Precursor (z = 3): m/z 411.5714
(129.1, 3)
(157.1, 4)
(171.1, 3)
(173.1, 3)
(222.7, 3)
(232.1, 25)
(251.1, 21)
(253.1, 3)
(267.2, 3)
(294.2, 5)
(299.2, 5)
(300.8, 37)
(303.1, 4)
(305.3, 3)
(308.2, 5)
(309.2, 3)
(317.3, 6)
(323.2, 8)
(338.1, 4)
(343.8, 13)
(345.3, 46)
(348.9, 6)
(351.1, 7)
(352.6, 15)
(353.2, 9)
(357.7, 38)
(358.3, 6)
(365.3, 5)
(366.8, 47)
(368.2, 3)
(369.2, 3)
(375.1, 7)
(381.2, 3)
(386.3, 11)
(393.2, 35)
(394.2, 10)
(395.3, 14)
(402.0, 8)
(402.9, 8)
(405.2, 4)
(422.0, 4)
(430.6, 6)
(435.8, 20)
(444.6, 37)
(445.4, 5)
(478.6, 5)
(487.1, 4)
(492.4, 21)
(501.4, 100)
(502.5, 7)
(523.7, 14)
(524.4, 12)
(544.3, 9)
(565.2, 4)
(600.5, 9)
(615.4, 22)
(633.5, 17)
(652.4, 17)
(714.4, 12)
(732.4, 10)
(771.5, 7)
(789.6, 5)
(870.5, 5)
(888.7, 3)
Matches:
* EKEFVVGVIGR (99%)
Modified residues: none | Elemental formula: C56H93N15O16 | Calculated mass: 1231.6925 Da | Precursor mass error: -0.1 ppm | Matched intensity: 65% | Bonds covered: 5 of 10
Fragment assignments:
ion	m/z
y_1-H2O	157.1
y_2	232.1
y_5^2	251.1
y_6^2	300.8
b_5^2	317.3
y_3	345.3
b_6-H2O^2	357.7
b_6^2	366.8
b_7-H2O^2	386.3
b_7^2	395.3
b_8-H2O^2	435.8
y_4 or b_8^2	444.6
b_9-H2O^2	492.4
y_5 or b_9^2	501.4
y_6	600.5
b_5-H2O	615.4
b_5	633.5
b_6-H2O	714.4
b_6	732.4
b_7-H2O	771.5
b_7	789.6
b_8-H2O	870.5
b_8	888.7

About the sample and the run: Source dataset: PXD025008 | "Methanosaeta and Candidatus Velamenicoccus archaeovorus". Sample conditions: run type: fraction series; organism: Methanosaeta and Candidatus Velamenicoccus archaeovorus (enrichment culture); material: cells; medium: methanogenic medium with limonene as carbon source; extract: 10 000 S pellet (10kS cells); fraction: gel slice 01. Digestion enzyme: trypsin. Recorded with CID fragmentation (instrument: LTQ Orbitrap Velos). Low-resolution MS/MS; allow 0.5 m/z on fragment masses.